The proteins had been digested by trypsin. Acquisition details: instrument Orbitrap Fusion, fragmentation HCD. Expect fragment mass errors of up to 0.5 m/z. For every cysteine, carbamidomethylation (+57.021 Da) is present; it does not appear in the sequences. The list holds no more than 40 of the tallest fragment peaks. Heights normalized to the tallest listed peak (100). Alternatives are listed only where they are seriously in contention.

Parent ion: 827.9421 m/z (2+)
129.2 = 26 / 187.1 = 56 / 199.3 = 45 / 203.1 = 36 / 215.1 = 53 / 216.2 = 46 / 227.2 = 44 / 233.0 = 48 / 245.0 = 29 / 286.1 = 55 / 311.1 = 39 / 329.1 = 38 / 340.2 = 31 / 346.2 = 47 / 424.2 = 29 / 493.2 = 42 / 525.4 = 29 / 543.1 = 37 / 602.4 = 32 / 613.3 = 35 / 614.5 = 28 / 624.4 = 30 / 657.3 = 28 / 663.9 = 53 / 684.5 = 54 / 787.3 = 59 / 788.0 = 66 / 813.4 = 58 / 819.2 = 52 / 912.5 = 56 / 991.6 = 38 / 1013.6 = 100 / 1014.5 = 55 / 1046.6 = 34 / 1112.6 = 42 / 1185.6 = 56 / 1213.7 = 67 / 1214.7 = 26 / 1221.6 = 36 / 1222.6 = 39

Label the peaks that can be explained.
613.3	y5
684.5	y6
813.4	y7
912.5	y8
1013.6	y9
1112.6	y10
1213.7	y11
663.9	y12^2
424.2	b5-H2O
525.4	b6-H2O
624.4	b7-H2O
819.2	precursor-H2O^2
1014.5	y9 M+1
1214.7	y11 M+1

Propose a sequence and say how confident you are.
- GGTLLTVTVEASHVDR (prob. 99%)